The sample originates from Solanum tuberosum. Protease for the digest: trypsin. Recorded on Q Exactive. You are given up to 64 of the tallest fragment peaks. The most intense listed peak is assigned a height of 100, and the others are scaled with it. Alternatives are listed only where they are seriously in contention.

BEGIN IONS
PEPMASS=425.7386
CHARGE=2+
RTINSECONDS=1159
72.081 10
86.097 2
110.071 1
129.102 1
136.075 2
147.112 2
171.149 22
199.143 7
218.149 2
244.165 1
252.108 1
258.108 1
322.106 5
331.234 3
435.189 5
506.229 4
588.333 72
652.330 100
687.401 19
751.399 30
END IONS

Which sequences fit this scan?
VVSSM(ox)LAK, probability 99%

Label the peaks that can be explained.
imm. V (72.081), imm. L/I (86.097), y_1-H2O (129.102), y_1 (147.112), a_2 (171.149), b_2 (199.143), y_2 (218.149), int(SSM(ox)) (322.106), y_3 (331.234), int(SSM(ox)L) (435.189), y_6-CH4SO (588.333), y_6 (652.330), y_7-CH4SO (687.401), y_7 (751.399)

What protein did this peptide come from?
RRM domain-containing protein (KY290_030264, A0ABQ7UN42), residues 110 to 117 (shared; other genes: 4).

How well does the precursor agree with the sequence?
The m/z should be 425.7388 in theory, so the error is -0.4 ppm.

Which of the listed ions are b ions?
b2.

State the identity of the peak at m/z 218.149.
You are looking at y_2 at m/z 218.149, which corresponds to the last 2 residues (AK), charge 1+.